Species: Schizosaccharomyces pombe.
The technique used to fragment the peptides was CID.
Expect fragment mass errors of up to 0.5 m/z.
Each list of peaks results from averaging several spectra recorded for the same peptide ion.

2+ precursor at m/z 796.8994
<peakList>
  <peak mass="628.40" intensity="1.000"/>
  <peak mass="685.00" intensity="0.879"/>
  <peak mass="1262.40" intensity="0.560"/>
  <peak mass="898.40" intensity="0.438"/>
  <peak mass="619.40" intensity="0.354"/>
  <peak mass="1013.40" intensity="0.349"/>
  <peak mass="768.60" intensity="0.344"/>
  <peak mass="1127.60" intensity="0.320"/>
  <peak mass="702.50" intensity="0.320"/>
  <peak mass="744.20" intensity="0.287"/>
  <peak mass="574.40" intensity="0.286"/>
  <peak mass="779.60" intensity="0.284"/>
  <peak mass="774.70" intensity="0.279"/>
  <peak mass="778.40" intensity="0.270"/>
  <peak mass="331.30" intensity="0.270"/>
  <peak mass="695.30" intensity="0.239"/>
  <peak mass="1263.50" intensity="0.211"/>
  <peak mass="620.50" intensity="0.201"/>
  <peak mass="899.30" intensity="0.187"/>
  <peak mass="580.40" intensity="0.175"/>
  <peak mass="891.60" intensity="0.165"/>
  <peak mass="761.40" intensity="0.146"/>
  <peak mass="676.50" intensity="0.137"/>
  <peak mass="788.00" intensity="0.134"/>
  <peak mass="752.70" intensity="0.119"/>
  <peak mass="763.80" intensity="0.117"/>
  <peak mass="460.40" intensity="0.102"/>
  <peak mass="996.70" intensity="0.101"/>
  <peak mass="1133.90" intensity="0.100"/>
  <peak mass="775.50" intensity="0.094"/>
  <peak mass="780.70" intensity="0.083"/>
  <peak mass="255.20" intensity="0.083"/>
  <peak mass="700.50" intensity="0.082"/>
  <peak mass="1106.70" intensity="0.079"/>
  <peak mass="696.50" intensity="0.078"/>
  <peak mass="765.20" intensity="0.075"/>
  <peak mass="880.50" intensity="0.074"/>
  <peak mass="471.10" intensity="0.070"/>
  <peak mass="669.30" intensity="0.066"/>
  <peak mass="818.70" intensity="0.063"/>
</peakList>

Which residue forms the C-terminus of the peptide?
It is lysine (K).

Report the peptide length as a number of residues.
The peptide has 14 residues.

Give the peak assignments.
628.40 (y11²⁺), 685.00 (y12²⁺), 1262.40 (b11), 898.40 (y8), 619.40 (y11-H2O²⁺), 1013.40 (y9), 1127.60 (y10), 702.50 (y6), 574.40 (y5), 331.30 (y3), 695.30 (b6), 1263.50 (b11 iso1), 899.30 (y8 iso1), 580.40 (b5), 891.60 (b8), 788.00 (prec-H2O²⁺), 460.40 (y4), 880.50 (y8-H2O)

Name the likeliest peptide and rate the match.
Q(pyro)IIQNDPVQNEPSK (prob. 99%)

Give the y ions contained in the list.
y3, y4, y5, y6, y8, y9, y10, y11 and y12.

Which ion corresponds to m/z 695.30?
At m/z 695.30 the ion is b6, which denotes the first 6 residues (QIIQND), charge 1+.